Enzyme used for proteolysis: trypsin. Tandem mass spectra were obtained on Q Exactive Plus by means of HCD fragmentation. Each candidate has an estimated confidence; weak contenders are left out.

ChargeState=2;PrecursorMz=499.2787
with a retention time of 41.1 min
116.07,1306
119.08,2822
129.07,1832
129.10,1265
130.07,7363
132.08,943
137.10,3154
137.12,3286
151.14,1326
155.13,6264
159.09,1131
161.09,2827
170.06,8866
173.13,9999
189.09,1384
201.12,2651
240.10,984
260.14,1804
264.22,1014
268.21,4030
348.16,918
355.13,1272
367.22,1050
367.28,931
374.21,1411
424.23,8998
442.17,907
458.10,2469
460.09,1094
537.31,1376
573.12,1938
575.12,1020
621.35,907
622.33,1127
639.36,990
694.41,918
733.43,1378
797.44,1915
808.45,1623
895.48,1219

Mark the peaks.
[(137.12, "y1-H2O"), (155.13, "y1"), (173.13, "a2"), (201.12, "b2"), (348.16, "b3"), (374.21, "M(ox)LI internal"), (424.23, "y4"), (537.31, "y5"), (733.43, "y7-CH4SO"), (797.44, "y7")]

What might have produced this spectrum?
TVM(ox)LIPGDK(+8)
Conf.: almost certain, 99%
Close rivals: none close

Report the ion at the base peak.
It is a2 at m/z 173.13: the first 2 residues (TV), charge 1+, minus CO.

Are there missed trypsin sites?
The peptide contains none.